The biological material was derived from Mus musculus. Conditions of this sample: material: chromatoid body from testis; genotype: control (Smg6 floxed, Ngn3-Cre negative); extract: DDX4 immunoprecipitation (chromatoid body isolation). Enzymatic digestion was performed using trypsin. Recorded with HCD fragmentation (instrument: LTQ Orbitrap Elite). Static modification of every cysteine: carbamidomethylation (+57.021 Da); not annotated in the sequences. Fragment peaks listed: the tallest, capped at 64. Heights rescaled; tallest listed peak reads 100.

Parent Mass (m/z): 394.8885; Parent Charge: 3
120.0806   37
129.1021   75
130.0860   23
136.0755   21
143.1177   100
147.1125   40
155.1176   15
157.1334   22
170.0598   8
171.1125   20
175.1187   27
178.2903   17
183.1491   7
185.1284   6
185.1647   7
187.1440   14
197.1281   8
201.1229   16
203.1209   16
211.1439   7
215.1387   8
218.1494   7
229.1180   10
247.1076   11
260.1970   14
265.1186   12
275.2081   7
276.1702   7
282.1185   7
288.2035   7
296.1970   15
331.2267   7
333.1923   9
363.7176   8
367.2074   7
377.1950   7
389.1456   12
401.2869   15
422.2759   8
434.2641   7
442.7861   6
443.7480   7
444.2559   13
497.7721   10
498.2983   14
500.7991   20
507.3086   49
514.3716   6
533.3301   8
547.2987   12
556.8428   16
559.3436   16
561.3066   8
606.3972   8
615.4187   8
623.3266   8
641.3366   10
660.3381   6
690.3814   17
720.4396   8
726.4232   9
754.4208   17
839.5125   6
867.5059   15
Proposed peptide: AVEYNALFKK
Confidence: 99%
Mods: none; Calculated monoisotopic mass: 1181.6445 Da; Cleavages seen: 6 of 9; Precursor neutral mass: 1181.644 Da
Labelled peaks: a2 at 143.1177 | y1-H2O at 129.1021 | y1 at 147.1125 | immonium F at 120.0806 | y1-NH3 at 130.0860 | immonium Y at 136.0755 | b2 at 171.1125 | y8-H2O^2+ at 497.7721 | y3 at 422.2759 | y5 at 606.3972 | y6 at 720.4396 | y2 at 275.2081